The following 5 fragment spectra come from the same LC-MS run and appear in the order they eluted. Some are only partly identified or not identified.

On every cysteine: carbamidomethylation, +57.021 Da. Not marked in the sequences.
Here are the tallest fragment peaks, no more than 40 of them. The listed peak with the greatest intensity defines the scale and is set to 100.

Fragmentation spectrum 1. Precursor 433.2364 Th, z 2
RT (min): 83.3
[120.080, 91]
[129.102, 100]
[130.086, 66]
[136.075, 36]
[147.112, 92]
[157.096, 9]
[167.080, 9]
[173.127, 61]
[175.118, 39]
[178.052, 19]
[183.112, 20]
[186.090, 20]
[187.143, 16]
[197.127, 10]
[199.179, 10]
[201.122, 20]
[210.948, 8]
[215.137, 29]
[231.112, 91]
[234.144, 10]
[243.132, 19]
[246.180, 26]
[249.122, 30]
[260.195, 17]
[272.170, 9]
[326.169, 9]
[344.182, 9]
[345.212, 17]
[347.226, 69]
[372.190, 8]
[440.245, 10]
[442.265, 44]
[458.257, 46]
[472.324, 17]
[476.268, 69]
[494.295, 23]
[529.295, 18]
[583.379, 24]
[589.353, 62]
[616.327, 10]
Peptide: unassigned

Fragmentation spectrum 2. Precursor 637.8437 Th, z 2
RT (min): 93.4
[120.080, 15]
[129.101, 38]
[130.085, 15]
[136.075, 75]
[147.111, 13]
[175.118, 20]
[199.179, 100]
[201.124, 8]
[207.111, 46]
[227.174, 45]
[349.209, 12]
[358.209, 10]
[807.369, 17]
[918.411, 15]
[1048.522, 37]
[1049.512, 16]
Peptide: IILQDEDVTTK (90%)
What each peak is: y1 147.111; y3 349.209; y7 807.369; y9 1048.522; b2 227.174; y1-H2O 129.101; y1-NH3 130.085; y8-NH3 918.411; a2 199.179; internal-VT 201.124

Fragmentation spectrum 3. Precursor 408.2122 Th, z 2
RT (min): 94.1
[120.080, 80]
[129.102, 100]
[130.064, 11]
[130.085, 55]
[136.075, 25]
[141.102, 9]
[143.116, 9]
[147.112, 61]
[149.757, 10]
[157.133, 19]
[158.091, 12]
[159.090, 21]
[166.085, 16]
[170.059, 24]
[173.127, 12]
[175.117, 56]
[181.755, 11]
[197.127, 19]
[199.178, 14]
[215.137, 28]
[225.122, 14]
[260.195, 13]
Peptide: not identified

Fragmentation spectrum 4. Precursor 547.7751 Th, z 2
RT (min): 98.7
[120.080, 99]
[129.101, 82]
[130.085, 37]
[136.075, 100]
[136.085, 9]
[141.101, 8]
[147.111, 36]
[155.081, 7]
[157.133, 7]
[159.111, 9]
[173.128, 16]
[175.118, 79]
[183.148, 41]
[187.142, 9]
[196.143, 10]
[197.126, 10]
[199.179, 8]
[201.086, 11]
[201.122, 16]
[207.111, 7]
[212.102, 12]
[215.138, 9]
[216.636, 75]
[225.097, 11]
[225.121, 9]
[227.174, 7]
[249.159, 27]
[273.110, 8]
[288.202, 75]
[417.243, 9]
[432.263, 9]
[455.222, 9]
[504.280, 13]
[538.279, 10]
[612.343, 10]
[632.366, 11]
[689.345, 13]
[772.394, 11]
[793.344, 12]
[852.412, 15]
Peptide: unidentified

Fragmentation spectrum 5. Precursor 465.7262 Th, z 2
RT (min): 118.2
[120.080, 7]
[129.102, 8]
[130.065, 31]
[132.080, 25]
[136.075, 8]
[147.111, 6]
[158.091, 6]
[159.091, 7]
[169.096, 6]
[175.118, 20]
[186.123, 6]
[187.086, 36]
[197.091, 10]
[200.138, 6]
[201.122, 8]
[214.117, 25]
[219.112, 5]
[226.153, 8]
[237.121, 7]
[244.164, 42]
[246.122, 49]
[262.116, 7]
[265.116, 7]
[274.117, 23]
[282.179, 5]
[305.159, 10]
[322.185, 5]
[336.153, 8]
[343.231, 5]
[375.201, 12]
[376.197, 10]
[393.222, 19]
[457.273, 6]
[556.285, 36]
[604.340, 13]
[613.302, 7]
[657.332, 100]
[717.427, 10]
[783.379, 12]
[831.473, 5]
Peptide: no confident match

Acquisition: Species in the dataset: Homo sapiens and Mus musculus. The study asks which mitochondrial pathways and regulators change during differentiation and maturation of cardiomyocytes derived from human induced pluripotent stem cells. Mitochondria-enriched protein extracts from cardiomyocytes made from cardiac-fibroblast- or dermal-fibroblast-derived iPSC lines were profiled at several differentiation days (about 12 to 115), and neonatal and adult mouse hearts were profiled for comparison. Experimental condition: material: iPSC-derived cardiomyocytes; time: day 12 of differentiation; extract: mitochondria-enriched protein extract. Enzyme: trypsin. The spectra were recorded on Q Exactive.